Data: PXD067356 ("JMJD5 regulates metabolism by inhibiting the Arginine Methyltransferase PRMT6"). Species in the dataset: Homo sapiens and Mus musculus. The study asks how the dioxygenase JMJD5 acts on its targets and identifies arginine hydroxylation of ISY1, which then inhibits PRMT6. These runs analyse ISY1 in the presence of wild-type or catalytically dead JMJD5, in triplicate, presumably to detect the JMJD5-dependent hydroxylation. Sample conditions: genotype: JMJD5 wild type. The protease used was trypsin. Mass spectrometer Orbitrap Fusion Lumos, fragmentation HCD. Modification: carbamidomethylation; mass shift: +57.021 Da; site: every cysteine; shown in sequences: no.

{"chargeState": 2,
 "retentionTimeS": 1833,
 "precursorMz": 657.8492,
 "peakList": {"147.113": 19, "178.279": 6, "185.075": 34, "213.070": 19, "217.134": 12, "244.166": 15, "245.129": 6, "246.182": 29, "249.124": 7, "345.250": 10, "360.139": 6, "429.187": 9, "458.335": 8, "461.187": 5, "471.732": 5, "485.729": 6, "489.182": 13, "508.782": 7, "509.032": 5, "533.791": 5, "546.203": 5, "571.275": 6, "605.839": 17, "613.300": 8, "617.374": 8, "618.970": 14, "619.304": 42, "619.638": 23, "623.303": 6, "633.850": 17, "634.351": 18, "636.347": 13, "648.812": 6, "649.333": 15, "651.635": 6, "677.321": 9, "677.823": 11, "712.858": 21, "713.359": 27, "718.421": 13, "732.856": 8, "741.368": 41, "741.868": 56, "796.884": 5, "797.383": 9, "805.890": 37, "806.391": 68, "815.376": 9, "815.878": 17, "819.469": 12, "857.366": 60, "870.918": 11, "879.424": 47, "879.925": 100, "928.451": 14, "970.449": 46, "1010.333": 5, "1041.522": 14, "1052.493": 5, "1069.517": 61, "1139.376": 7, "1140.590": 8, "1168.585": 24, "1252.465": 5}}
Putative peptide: (carb)-GRWQGNDIVVK
Posterior probability: 0.35
Neutral mass: 1313.684 Da
Matched peaks: b9 1069.517, b7 857.366, b8 970.449, y2 246.182, b10 1168.585, y1 147.113, parent-NH3 2+ 649.333, a9 1041.522, y3 345.250, b7 2+ 429.187, y4 458.335, a10 1140.590, b8 2+ 485.729, b4 571.275, b9-NH3 1052.493